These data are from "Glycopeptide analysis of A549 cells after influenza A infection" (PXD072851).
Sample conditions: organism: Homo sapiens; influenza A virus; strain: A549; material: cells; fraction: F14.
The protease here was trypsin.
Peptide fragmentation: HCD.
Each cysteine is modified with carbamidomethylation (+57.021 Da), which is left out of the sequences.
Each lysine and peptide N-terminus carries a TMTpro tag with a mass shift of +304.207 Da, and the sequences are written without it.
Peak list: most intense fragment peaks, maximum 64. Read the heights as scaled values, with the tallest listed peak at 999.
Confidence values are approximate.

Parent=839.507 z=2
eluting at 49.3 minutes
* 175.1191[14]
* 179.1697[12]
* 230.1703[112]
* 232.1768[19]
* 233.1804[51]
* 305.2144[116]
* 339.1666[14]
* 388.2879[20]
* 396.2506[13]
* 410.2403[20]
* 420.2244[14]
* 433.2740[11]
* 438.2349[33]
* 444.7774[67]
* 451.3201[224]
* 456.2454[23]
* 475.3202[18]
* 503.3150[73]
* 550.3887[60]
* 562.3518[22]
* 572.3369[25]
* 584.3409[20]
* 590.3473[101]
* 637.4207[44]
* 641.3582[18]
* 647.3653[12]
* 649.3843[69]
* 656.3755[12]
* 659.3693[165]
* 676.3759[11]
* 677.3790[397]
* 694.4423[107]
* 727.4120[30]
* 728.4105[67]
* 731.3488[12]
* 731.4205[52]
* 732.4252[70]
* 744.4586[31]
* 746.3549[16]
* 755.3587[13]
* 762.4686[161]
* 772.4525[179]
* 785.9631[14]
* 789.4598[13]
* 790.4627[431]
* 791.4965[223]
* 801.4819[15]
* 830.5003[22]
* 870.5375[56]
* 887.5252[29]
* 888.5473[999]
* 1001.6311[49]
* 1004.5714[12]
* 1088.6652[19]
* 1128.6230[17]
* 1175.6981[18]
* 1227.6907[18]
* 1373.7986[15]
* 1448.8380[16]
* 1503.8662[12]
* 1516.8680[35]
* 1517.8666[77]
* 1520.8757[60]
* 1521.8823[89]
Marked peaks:
- 888.5473: y6
- 790.4627: b5
- 677.3790: b4
- 451.3201: y1
- 791.4965: y5
- 772.4525: b5-H2O
- 659.3693: b4-H2O
- 762.4686: a5
- 305.2144: tag ion
- 694.4423: y4
- 590.3473: b3
- 503.3150: b2
- 649.3843: a4
- 444.7774: y6 2+
- 550.3887: y2
- 870.5375: y6-H2O
- 1001.6311: y7
- 637.4207: y3
- 438.2349: internal PPGSV
- 572.3369: b3-H2O
- 562.3518: a3
- 830.5003: precursor-H2O 2+
- 1088.6652: y8
- 1175.6981: y9
- 475.3202: a2
- 1227.6907: b10
- 1128.6230: b9
- 339.1666: internal PPGS
- 396.2506: y5 2+
Candidate: PTSSLPPGSVK
Match probability: 99%
Lower-ranked matches: n/a
Mods: only the fixed ones
Molecular formula: C63[13C]14H130N14[15N]4O22
Theoretical neutral mass: 1676.9958 Da
Cleavages seen: 9 of 10
From protein: Ensconsin (MAP7, Q14244)
Measured neutral mass: 1676.999 Da
Stretches of unproven order: P1-T2